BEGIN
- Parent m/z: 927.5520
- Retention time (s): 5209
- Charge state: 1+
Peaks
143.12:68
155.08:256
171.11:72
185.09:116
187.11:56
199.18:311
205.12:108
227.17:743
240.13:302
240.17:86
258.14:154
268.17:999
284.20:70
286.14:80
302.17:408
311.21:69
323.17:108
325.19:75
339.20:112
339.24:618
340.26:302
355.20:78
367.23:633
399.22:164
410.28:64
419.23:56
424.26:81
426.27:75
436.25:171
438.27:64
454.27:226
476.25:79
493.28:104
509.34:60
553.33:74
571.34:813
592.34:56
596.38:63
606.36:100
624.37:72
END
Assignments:
143.12: a2
171.11: b2
187.11: y2-H2O
205.12: y2
258.14: b3
268.17: int(PGL)
367.23: int(VPGL)
426.27: a5
436.25: b5-H2O
454.27: b5
493.28: b6-H2O
553.33: y6-H2O
571.34: y6
596.38: a7
606.36: b7-H2O
624.37: b7
Sequence: GLSVPGLVSV
Match confidence: 99%
Could also be: none found
Formula: C42H74N10O13; Calculated mass: 926.5437 Da; Error: +1.1 ppm; Intensity explained: 47%; Bond coverage: 6 of 9; Species: Homo sapiens; Measured neutral mass: 926.545 Da; Order not fixed by the main ion series: G1-L2, G6-L7, S9-V10

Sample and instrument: The sample was sourced from Homo sapiens. Experimental condition: run type: fraction series; strain: SK-N-MC expressing HLA-A*02:01; material: cells; health: Ewing sarcoma; treatment: untreated; extract: HLA class I peptides (bb7.2 immunoprecipitation); fraction: 6. The peptides went into the measurement without being digested by a protease. The peptides were measured on Orbitrap Fusion.